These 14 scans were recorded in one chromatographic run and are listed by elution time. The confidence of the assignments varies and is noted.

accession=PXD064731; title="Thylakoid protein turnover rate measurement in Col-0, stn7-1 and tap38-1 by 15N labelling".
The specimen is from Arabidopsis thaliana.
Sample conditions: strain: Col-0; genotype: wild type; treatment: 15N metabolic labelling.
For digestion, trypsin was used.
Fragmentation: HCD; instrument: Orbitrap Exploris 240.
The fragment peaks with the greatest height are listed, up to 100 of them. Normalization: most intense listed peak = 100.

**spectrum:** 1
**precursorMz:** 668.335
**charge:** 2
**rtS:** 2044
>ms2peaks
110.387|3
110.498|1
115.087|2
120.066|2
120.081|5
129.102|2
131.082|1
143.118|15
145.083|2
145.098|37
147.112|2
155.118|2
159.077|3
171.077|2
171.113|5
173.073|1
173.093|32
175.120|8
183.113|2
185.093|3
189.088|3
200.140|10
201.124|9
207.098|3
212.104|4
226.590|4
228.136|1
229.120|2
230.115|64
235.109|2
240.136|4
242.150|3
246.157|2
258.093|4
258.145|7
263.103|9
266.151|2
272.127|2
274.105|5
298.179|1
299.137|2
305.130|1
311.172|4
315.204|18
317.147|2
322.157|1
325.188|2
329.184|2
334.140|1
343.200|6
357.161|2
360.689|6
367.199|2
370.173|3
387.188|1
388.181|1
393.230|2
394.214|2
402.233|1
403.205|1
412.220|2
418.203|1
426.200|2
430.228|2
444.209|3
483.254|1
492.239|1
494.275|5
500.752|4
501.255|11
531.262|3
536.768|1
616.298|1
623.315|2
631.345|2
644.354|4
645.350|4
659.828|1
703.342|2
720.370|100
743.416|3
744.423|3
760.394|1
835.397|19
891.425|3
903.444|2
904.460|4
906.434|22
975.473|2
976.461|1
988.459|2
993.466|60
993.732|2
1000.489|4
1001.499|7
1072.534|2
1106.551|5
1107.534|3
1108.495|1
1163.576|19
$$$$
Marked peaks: [(120.081, "Imm-F"), (131.082, "int. SA-CO"), (143.118, "int. GL-CO"), (145.098, "a(2)"), (159.077, "int. SA"), (171.113, "int. GL"), (173.093, "b(2)"), (175.120, "y(1)"), (183.113, "int. LS-H2O"), (201.124, "int. LS"), (212.104, "b(3)-H2O"), (230.115, "b(3)"), (240.136, "int. GLS-H2O"), (242.150, "int. AGL"), (246.157, "y(2)"), (258.145, "int. GLS"), (274.105, "int. SAD"), (315.204, "a(4)"), (325.188, "b(4)-H2O"), (329.184, "int. AGLS"), (343.200, "b(4)"), (360.689, "y(6)++"), (387.188, "int. LSAD"), (393.230, "y(3)"), (402.233, "a(5)"), (412.220, "b(5)-H2O"), (418.203, "y(7)++"), (430.228, "b(5)"), (483.254, "b(6)-H2O"), (494.275, "y(4)"), (616.298, "b(7)"), (623.315, "y(5)"), (703.342, "y(6)-NH3"), (720.370, "y(6)"), (835.397, "y(7)"), (906.434, "y(8)"), (993.466, "y(9)"), (1106.551, "y(10)"), (1163.576, "y(11)")]
Likeliest peptide: TAGLSADPETFAR [0.99]

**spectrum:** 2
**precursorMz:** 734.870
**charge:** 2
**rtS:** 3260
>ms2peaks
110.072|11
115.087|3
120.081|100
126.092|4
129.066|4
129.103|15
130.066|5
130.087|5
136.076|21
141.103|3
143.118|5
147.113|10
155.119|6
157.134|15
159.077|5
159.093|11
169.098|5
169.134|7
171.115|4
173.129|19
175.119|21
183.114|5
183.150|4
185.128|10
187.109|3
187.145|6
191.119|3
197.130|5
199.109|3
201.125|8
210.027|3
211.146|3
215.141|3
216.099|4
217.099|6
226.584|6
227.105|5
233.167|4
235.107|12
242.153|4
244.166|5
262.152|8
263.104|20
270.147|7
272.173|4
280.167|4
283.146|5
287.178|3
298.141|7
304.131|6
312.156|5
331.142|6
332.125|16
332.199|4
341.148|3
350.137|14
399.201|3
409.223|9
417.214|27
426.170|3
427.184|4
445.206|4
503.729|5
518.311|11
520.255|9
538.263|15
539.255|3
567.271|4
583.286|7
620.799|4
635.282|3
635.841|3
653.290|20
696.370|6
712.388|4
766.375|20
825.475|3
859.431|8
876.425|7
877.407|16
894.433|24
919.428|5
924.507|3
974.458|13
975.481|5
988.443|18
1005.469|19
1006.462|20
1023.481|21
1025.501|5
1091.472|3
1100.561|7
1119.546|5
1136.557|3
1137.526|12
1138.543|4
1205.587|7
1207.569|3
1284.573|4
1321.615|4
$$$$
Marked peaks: none made
Likeliest peptide: none found

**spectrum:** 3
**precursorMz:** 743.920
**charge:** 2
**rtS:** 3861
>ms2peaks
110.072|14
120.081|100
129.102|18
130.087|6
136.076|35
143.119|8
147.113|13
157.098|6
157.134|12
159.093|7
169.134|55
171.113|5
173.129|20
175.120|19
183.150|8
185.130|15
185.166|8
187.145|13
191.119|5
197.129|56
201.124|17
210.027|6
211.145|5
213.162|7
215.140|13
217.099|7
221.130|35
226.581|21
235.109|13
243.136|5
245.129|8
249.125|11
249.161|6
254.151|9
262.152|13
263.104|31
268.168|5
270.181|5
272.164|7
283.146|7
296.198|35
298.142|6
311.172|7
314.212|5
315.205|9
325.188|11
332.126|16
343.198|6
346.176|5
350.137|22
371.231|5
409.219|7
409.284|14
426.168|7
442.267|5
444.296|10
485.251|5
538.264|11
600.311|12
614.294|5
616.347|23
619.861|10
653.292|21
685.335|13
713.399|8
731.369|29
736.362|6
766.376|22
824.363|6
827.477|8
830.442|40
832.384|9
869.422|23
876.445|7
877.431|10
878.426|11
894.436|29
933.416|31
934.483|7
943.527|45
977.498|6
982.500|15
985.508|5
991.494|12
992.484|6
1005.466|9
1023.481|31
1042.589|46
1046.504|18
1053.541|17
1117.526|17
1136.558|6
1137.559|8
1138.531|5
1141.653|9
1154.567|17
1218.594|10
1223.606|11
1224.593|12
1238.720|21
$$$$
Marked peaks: [(120.081, "Imm-F"), (175.120, "y(1)"), (221.130, "a(2)"), (249.125, "b(2)"), (270.181, "int. GIV"), (296.198, "int. PVV"), (346.176, "b(3)"), (409.284, "int. PVVL"), (444.296, "y(4)"), (616.347, "y(6)"), (619.861, "y(12)++"), (731.369, "y(7)"), (830.442, "y(8)"), (943.527, "y(9)"), (1042.589, "y(10)"), (1141.653, "y(11)"), (1238.720, "y(12)")]
Likeliest peptide: TFPVVLVDGDGIVR [0.99]
Protein match: Photosystem II CP47 reaction center protein (psbB, P56777)

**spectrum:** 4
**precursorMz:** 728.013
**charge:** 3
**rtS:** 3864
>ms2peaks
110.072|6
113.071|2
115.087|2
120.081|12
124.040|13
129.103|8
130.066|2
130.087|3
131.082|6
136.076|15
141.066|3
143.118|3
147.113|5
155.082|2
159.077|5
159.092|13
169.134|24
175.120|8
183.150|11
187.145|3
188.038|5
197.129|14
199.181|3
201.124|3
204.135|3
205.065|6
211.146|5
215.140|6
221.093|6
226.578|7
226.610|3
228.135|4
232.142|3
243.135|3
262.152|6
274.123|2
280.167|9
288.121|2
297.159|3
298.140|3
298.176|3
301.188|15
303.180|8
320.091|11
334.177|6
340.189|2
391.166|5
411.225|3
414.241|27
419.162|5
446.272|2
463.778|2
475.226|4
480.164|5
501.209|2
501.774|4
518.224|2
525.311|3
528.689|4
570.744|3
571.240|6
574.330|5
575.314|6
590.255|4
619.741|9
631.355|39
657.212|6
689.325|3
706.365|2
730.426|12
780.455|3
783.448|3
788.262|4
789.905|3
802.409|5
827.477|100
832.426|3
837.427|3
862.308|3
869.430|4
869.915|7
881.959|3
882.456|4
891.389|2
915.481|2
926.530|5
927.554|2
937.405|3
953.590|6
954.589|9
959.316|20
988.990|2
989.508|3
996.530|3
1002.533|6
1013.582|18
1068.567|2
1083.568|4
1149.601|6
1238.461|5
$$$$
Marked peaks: [(141.066, "b(2)-CH4SO"), (169.134, "int. VP-CO"), (175.120, "y(1)"), (183.150, "int. PL-CO"), (187.145, "int. TL-CO"), (197.129, "int. VP"), (201.124, "int. LS"), (205.065, "b(2)"), (211.146, "int. PL"), (215.140, "int. TL"), (232.142, "y(2)"), (280.167, "int. PLS-H2O"), (298.176, "int. PLS"), (320.091, "b(3)"), (391.166, "a(4)"), (414.241, "y(9)++"), (419.162, "b(4)"), (446.272, "y(4)"), (463.778, "y(10)++"), (518.224, "b(5)"), (574.330, "y(6)"), (631.355, "y(7)"), (657.212, "b(6)"), (730.426, "y(8)"), (788.262, "b(7)"), (827.477, "y(9)"), (882.456, "y(18)++"), (926.530, "y(10)"), (959.316, "b(9)"), (996.530, "y(11)-NH3"), (1013.582, "y(11)"), (1238.461, "b(12)-H2O")]
Likeliest peptide: GM(+15.99)DVVDMGNPLSVPVGGATLGR with an aluminium ion in place of three protons (+23.958 Da) (unlocalised) [0.90]
Protein match: ATP synthase subunit beta, chloroplastic (atpB, P19366)

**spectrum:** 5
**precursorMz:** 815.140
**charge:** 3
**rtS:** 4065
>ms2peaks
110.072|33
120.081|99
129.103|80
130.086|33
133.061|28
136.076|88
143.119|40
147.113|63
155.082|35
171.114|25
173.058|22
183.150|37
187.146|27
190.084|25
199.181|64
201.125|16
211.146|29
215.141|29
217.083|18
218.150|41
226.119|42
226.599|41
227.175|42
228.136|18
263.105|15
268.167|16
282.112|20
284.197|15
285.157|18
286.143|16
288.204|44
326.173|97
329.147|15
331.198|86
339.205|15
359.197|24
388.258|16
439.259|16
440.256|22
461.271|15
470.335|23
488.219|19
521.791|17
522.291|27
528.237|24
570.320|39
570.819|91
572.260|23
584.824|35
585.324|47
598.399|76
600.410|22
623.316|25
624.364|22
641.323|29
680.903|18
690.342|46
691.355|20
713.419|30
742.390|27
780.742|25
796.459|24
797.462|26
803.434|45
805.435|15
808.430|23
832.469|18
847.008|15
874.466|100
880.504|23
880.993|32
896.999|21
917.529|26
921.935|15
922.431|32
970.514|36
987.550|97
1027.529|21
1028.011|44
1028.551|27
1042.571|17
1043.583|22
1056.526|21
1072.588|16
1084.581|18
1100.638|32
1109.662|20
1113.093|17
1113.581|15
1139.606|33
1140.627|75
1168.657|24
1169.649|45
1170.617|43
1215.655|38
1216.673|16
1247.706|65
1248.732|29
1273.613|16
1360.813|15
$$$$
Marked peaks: [(110.072, "Imm-H"), (129.103, "y(1)-H2O"), (130.086, "y(1)-NH3"), (147.113, "y(1)"), (199.181, "a(2)"), (227.175, "b(2)"), (284.197, "b(3)"), (331.198, "y(3)"), (624.364, "y(11)++"), (680.903, "y(12)++"), (880.504, "y(17)++"), (987.550, "y(19)++"), (1140.627, "b(23)-NH3++"), (1247.706, "y(11)"), (1360.813, "y(12)")]
Likeliest peptide: LLGSVTIAN(+0.98)GGVLPNIHQTLLPSK [0.75]

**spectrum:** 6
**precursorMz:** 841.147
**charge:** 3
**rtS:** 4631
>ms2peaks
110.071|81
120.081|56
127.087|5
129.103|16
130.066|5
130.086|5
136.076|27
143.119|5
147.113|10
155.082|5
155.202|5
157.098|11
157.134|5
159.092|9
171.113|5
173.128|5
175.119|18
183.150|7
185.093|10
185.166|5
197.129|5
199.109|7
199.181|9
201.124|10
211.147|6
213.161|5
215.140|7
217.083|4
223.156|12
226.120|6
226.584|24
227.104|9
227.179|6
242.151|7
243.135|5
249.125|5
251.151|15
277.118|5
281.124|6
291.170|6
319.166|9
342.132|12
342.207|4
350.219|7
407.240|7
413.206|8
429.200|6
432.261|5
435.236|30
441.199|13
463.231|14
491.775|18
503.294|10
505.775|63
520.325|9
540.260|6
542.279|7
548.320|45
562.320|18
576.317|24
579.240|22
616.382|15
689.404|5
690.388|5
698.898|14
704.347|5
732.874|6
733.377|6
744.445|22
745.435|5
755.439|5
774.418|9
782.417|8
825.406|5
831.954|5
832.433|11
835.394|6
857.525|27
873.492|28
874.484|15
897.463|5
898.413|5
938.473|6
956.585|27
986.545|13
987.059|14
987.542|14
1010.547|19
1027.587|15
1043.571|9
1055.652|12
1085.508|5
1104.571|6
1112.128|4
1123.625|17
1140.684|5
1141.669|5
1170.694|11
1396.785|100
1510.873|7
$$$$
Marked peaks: [(110.071, "Imm-H"), (143.119, "int. GL-CO"), (157.098, "a(2)"), (171.113, "int. GL"), (175.119, "y(1)"), (183.150, "int. PL-CO"), (185.093, "b(2)"), (185.166, "int. VL-CO"), (199.109, "int. PE-CO"), (211.147, "int. PL"), (213.161, "int. VL"), (223.156, "int. LH-CO"), (227.104, "int. PE"), (242.151, "int. LQ"), (251.151, "int. LH"), (342.132, "int. PED"), (350.219, "int. VHI"), (407.240, "a(4)"), (432.261, "y(4)"), (435.236, "b(4)"), (441.199, "int. PEDV"), (463.231, "int. PEVH"), (503.294, "y(5)"), (505.775, "b(9)++"), (520.325, "a(5)"), (548.320, "b(5)"), (562.320, "b(10)++"), (576.317, "int. PEVHI"), (616.382, "y(6)"), (690.388, "y(13)-NH3++"), (698.898, "y(13)++"), (732.874, "b(13)++"), (733.377, "b(13)++ isotope"), (744.445, "y(7)"), (755.439, "y(14)++"), (774.418, "b(7)"), (782.417, "b(14)++"), (831.954, "b(15)++"), (857.525, "y(8)"), (873.492, "b(8)"), (956.585, "y(9)"), (986.545, "y(18)++"), (1010.547, "b(9)"), (1055.652, "y(10)"), (1123.625, "b(10)"), (1170.694, "y(11)"), (1396.785, "y(13)")]
Likeliest peptide: SPLHIPEVHIPEDVVLQLASGLR at M+2 [0.99]

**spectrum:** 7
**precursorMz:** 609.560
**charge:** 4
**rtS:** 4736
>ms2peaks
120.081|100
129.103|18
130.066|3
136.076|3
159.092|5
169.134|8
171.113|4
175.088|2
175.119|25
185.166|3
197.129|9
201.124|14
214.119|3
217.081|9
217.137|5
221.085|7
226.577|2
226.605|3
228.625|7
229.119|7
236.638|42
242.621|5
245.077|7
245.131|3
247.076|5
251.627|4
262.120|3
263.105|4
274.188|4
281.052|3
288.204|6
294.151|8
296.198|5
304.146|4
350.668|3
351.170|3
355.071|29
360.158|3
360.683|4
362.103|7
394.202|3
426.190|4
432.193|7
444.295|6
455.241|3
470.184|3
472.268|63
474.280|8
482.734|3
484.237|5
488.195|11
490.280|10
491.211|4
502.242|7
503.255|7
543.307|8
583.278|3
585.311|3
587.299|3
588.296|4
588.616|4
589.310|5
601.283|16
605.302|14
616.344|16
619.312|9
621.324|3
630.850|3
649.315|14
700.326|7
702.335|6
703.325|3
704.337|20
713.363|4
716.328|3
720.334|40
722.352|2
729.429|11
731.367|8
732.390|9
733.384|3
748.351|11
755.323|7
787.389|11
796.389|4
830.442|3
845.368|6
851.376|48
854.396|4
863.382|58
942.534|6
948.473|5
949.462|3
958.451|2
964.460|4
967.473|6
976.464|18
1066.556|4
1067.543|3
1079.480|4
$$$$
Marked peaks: [(120.081, "Imm-F"), (175.119, "y(1)"), (242.621, "b(4)-H2O++"), (251.627, "b(4)++"), (274.188, "y(2)"), (296.198, "int. PVV"), (304.146, "b(2)"), (444.295, "y(4)"), (484.237, "y(9)++"), (502.242, "b(4)"), (605.302, "precursor-NH3++++"), (616.344, "y(6)"), (621.324, "a(5)"), (649.315, "b(5)"), (732.390, "b(6)-CH4SO"), (755.323, "y(7)"), (796.389, "b(6)"), (854.396, "y(8)"), (949.462, "y(9)-H2O"), (967.473, "y(9)"), (1066.556, "y(10)")]
Likeliest peptide: RM(+15.99)PTFFETFPVVLVDGDGIVR plus an aluminium ion in place of three protons (+23.958 Da), site not determined [0.90]
Protein match: Photosystem II CP47 reaction center protein (psbB, P56777)

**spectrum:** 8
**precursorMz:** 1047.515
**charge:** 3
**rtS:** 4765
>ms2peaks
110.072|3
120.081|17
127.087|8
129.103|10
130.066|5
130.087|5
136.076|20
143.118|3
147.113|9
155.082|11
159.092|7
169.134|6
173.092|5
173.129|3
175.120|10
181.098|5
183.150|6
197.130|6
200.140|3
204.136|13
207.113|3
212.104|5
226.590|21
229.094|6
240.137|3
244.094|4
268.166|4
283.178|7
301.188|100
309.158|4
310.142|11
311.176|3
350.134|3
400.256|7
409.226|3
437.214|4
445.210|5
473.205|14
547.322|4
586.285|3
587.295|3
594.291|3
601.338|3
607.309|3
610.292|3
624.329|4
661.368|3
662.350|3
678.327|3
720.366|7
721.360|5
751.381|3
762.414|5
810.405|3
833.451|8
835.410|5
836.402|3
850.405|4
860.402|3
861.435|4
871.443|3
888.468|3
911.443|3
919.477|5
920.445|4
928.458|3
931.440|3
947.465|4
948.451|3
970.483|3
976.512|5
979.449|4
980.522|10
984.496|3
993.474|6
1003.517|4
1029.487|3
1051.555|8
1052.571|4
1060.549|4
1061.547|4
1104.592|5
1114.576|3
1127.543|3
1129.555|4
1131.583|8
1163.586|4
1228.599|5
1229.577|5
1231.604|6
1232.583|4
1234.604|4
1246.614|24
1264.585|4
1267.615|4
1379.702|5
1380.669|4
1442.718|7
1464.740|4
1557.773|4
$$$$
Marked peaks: [(110.072, "Imm-H"), (120.081, "Imm-F"), (127.087, "a(2)"), (129.103, "y(1)-H2O"), (130.087, "y(1)-NH3"), (136.076, "Imm-Y"), (147.113, "y(1)"), (155.082, "b(2)"), (159.092, "Imm-W"), (204.136, "y(2)"), (268.166, "b(3)"), (283.178, "y(3)-H2O"), (301.188, "y(3)"), (400.256, "y(4)"), (437.214, "int. DHLA"), (473.205, "int. N(-17.03)LFD"), (547.322, "y(5)"), (607.309, "b(6)"), (661.368, "y(6)"), (751.381, "b(14)++"), (762.414, "y(7)"), (833.451, "y(8)"), (1029.487, "b(19)++"), (1127.543, "y(21)-H2O++"), (1267.615, "y(23)++")]
Likeliest peptide: GPIEN(-17.03)LFDHLADPVANNAWSYATNFVPGK [0.20]; else GPIENLFDHLADPVAN(-17.03)NAWSYATNFVPGK [0.05]; else GPIENLFDHLADPVANN(-17.03)AWSYATNFVPGK [0.05]

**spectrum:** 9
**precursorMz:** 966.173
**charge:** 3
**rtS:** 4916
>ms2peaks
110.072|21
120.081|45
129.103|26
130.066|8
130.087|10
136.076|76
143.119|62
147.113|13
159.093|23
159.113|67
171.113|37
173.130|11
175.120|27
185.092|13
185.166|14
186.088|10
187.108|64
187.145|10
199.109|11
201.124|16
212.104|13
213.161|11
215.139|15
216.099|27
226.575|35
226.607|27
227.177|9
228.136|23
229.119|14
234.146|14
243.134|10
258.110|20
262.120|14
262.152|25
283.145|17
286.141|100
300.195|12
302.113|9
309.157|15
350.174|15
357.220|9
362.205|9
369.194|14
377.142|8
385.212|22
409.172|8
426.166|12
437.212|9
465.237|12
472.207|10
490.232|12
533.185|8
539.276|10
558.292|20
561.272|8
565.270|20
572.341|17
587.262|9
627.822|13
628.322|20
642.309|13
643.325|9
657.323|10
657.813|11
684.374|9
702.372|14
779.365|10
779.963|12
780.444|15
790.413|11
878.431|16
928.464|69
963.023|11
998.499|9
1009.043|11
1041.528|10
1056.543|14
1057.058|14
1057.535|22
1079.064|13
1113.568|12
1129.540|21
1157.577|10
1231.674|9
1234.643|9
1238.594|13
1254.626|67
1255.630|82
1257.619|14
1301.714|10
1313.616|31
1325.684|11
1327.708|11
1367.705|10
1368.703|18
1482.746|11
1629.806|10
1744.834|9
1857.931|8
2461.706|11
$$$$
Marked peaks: [(110.072, "Imm-H"), (120.081, "Imm-F"), (136.076, "Imm-Y"), (143.119, "a(2)"), (171.113, "b(2)"), (175.120, "y(1)"), (286.141, "b(3)"), (300.195, "int. VSL"), (385.212, "b(4)"), (627.822, "y(10)++"), (628.322, "y(10)++ isotope"), (702.372, "y(5)"), (928.464, "y(7)"), (1079.064, "y(18)++"), (1157.577, "y(9)"), (1254.626, "y(10)"), (1255.630, "y(10) isotope"), (1367.705, "y(11)"), (1482.746, "y(12)"), (1629.806, "y(13)"), (1744.834, "y(14)"), (1857.931, "y(15)")]
Likeliest peptide: GIDVQQVSLVIN(+0.98)FDLPTQPENYLHR [0.90]

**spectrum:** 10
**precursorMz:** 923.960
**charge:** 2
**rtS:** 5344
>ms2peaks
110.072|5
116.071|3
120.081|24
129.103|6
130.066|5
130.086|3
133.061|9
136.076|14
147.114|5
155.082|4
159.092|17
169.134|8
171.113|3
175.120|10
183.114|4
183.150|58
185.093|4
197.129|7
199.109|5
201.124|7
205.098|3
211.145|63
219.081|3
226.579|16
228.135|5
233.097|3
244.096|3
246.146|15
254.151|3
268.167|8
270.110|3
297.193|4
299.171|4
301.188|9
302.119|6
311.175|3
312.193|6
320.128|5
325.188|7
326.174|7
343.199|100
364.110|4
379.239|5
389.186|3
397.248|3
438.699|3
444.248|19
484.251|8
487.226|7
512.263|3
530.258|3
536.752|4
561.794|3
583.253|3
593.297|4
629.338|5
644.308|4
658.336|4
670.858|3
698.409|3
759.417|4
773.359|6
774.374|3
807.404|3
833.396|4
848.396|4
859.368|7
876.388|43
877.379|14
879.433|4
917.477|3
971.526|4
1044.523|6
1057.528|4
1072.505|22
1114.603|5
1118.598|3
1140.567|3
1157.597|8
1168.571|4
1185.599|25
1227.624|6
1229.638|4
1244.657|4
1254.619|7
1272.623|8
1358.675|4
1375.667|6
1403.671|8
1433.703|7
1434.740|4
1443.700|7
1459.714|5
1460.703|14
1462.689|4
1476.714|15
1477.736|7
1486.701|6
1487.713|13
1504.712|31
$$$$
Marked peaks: [(120.081, "Imm-F"), (133.061, "y(1)"), (169.134, "int. PV-CO"), (171.113, "int. TP-CO"), (183.114, "int. LS-H2O"), (183.150, "int. PL-CO"), (197.129, "int. PV"), (199.109, "int. TP"), (201.124, "int. LS"), (211.145, "int. PL"), (219.081, "int. SM"), (228.135, "y(2)-H2O"), (233.097, "int. MT"), (246.146, "y(2)"), (302.119, "int. SMT-H2O"), (312.193, "int. TPL"), (320.128, "int. SMT"), (325.188, "y(3)-H2O"), (326.174, "y(3)-NH3"), (343.199, "y(3)"), (397.248, "int. PVLS"), (444.248, "y(4)"), (487.226, "b(8)++"), (536.752, "b(9)++"), (583.253, "b(5)-NH3"), (593.297, "b(10)++"), (629.338, "int. PVLSMT"), (644.308, "y(6)-H2O"), (848.396, "a(7)"), (859.368, "b(7)-NH3"), (876.388, "b(7)"), (971.526, "y(9)"), (1072.505, "b(9)"), (1157.597, "a(10)"), (1168.571, "b(10)-NH3"), (1185.599, "b(10)"), (1229.638, "y(11)-H2O"), (1254.619, "b(11)-H2O"), (1272.623, "b(11)"), (1375.667, "a(12)"), (1403.671, "b(12)"), (1476.714, "a(13)"), (1486.701, "b(13)-H2O"), (1487.713, "b(13)-NH3"), (1504.712, "b(13)")]
Likeliest peptide: (+43.01)-GIDRDFEPVLSMTPLN [0.30]

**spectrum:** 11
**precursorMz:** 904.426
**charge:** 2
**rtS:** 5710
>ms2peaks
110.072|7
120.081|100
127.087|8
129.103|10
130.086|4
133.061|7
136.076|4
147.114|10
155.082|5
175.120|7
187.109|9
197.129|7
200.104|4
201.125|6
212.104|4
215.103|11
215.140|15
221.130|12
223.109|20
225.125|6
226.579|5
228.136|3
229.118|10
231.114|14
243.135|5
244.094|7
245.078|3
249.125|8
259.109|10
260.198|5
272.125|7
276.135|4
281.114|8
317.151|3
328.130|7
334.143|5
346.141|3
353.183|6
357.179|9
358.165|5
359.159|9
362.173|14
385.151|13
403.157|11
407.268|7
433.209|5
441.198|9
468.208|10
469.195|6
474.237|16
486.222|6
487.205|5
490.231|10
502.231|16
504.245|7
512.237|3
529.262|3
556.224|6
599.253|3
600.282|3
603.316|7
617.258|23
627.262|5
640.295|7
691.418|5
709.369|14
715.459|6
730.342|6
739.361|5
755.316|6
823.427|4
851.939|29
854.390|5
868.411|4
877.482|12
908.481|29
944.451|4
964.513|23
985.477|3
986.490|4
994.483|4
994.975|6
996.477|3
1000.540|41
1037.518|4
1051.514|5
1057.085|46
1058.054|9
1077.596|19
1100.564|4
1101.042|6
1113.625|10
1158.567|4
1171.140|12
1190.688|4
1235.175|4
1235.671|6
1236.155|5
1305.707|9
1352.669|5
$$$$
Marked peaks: [(120.081, "Imm-F"), (187.109, "a(2)"), (215.103, "b(2)"), (223.109, "y(2)"), (334.143, "y(3)-H2O"), (362.173, "b(3)"), (433.209, "b(4)"), (490.231, "b(5)"), (603.316, "b(6)")]
Likeliest peptide: DVFAGIDPDLDAQVEFG [0.70]

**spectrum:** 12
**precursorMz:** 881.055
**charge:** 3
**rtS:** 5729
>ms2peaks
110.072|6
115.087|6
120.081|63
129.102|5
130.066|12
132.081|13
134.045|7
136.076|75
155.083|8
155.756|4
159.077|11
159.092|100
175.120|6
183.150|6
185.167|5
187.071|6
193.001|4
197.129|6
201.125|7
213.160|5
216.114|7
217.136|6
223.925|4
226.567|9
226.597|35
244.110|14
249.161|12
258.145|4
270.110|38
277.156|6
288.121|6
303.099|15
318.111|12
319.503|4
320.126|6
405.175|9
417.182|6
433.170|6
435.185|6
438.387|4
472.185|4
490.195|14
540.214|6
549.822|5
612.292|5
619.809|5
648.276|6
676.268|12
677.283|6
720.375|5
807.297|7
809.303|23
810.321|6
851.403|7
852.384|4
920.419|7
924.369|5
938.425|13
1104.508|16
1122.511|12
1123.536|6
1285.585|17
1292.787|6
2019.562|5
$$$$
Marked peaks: [(120.081, "Imm-F"), (134.045, "y(1)"), (136.076, "Imm-Y"), (155.083, "int. GP"), (159.077, "int. TG"), (159.092, "Imm-W"), (187.071, "int. GE"), (216.114, "int. GW-CO"), (244.110, "int. GW"), (249.161, "a(2)"), (270.110, "int. PGD"), (277.156, "b(2)"), (288.121, "int. TGE"), (320.126, "y(2)"), (490.195, "int. PGDYG"), (540.214, "y(4)"), (809.303, "y(7)"), (851.403, "b(8)"), (920.419, "b(9)-H2O"), (938.425, "b(9)"), (1104.508, "b(11)-H2O"), (1122.511, "b(11)"), (1285.585, "b(12)")]
Likeliest peptide: YLGPFSGESPSYLTGEFPGDYGWD [0.90]

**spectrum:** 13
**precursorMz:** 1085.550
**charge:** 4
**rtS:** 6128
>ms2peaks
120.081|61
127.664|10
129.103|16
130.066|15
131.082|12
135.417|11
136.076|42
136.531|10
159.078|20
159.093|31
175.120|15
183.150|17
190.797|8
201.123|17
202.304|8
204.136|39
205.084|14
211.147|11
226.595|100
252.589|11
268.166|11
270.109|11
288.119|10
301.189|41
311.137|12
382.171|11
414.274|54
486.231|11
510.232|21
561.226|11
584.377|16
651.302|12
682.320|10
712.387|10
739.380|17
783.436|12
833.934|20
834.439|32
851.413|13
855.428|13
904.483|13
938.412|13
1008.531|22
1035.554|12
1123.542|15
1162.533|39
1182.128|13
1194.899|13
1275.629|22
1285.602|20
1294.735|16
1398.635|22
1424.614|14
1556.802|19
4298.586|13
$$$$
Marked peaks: [(120.081, "Imm-F"), (129.103, "y(1)-H2O"), (136.076, "Imm-Y"), (204.136, "y(2)"), (268.166, "int. PIG"), (414.274, "y(4)"), (712.387, "b(13)++"), (739.380, "b(7)"), (833.934, "b(15)++"), (834.439, "b(15)++ isotope"), (904.483, "y(8)-NH3"), (1008.531, "y(9)"), (1123.542, "y(10)"), (1294.735, "b(12)")]
Likeliest peptide: AAIRDPDPVVFLENELLYGESFPISEEALDSSFC(+57.02)LPIGK at M+1 [0.60]

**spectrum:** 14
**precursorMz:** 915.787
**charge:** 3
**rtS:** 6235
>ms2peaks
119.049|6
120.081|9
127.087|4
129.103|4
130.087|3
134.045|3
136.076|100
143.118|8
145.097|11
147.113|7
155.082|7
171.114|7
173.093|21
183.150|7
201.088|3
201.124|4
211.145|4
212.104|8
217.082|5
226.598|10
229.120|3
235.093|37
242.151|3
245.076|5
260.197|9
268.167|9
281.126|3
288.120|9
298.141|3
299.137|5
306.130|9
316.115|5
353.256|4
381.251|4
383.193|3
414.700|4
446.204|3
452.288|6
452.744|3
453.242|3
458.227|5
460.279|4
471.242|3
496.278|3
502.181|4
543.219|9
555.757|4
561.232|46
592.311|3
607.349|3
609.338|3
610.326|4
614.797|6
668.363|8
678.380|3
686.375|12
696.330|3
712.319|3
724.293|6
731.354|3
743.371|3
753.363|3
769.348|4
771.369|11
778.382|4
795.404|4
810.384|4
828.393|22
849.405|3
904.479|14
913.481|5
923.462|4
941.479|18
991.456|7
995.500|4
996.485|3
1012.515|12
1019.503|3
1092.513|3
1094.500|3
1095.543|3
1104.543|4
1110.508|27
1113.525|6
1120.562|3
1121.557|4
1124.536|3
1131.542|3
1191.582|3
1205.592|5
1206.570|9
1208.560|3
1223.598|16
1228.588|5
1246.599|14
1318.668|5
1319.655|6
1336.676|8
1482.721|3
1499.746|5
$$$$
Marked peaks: [(120.081, "Imm-F"), (127.087, "int. GP-CO"), (134.045, "y(1)"), (136.076, "Imm-Y"), (143.118, "a(2)"), (145.097, "int. AT-CO"), (155.082, "int. GP"), (171.114, "b(2)"), (173.093, "int. AT"), (183.150, "int. PL-CO"), (201.088, "int. EA"), (201.124, "int. DL-CO"), (211.145, "int. PL"), (212.104, "int. PGG"), (217.082, "y(2)-H2O"), (229.120, "int. DL"), (235.093, "y(2)"), (242.151, "int. GLA"), (245.076, "int. ED"), (268.167, "int. GPL"), (288.120, "y(3)-H2O"), (299.137, "int. PGGS"), (306.130, "y(3)"), (316.115, "int. AED"), (381.251, "int. PLGL"), (383.193, "int. DPLG"), (446.204, "int. PGGSF"), (452.288, "int. PLGLA"), (458.227, "y(5)-H2O"), (561.232, "int. PGGSFD"), (592.311, "b(7)-NH3"), (609.338, "b(7)"), (668.363, "y(7)-H2O"), (686.375, "y(7)"), (778.382, "b(9)-NH3"), (795.404, "b(9)"), (1110.508, "b(12)"), (1131.542, "y(12)-H2O"), (1205.592, "b(13)-H2O"), (1206.570, "b(13)-NH3"), (1223.598, "b(13)"), (1228.588, "y(13)-H2O"), (1246.599, "y(13)"), (1318.668, "b(14)-H2O"), (1319.655, "b(14)-NH3"), (1336.676, "b(14)"), (1482.721, "b(15)-NH3"), (1499.746, "b(15)")]
Likeliest peptide: VAGNGPLGEAEDLLYPGGSFDPLGLATD [0.90]